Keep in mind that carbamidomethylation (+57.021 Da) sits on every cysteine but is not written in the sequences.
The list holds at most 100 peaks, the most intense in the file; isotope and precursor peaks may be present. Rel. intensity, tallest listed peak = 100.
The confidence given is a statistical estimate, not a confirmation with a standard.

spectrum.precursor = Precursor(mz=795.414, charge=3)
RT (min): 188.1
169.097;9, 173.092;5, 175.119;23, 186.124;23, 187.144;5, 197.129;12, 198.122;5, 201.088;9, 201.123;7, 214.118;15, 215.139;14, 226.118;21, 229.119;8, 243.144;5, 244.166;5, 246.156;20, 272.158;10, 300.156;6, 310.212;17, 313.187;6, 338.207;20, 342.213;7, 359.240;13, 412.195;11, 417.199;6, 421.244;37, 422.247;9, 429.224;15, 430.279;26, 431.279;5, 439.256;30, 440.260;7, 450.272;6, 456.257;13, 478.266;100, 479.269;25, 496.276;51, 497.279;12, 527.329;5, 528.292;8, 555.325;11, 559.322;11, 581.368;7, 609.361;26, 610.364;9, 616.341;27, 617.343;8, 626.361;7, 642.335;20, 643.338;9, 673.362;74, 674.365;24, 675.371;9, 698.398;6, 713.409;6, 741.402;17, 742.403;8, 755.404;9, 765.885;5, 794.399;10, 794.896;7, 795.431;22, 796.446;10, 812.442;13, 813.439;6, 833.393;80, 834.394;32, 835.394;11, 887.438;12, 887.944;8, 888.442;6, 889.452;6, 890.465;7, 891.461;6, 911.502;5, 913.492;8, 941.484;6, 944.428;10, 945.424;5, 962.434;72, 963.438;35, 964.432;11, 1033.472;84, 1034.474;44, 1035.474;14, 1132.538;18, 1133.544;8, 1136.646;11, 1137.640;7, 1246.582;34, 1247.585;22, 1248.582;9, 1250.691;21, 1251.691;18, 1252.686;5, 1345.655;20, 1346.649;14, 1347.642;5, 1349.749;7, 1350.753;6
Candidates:
#1 QLITGLWGK[Acetyl]VNVAECGGEALAR [80%]
Ion assignments:
- internal-AE-CO, 173.092
- y1, 175.119
- internal-VN-CO, 186.124
- internal-IT-CO, 187.144
- internal-IT-H2O, 197.129
- internal-AE, 201.088
- internal-VN, 214.118
- internal-IT, 215.139
- y2, 246.156
- internal-ITG, 272.158
- internal-VAE, 300.156
- internal-VNV, 313.187
- b3-NH3, 338.207
- y3-NH3, 342.213
- y3, 359.240
- y8^2, 417.199
- y4, 430.279
- y4+i, 431.279
- b4-NH3, 439.256
- b4-NH3+i, 440.260
- b5-NH3, 496.276
- b5-NH3+i, 497.279
- y5, 559.322
- b6-NH3, 609.361
- b6-NH3+i, 610.364
- y6, 616.341
- y6+i, 617.343
- y7, 673.362
- y7+i, 674.365
- y7+2i, 675.371
- y8, 833.393
- y8+i, 834.394
- y8+2i, 835.394
- y9-H2O, 944.428
- y9-H2O+i, 945.424
- y9, 962.434
- y9+i, 963.438
- y9+2i, 964.432
- y10, 1033.472
- y10+i, 1034.474
- y10+2i, 1035.474
- y11, 1132.538
- y11+i, 1133.544
- y12, 1246.582
- y12+i, 1247.585
- y12+2i, 1248.582
- y13, 1345.655
- y13+i, 1346.649
- y13+2i, 1347.642

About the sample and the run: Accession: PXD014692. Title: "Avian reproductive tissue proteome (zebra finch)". Sample origin: Taeniopygia guttata. Proteins were cut into peptides with trypsin. The measurements used Q Exactive as the mass spectrometer and HCD for fragmentation.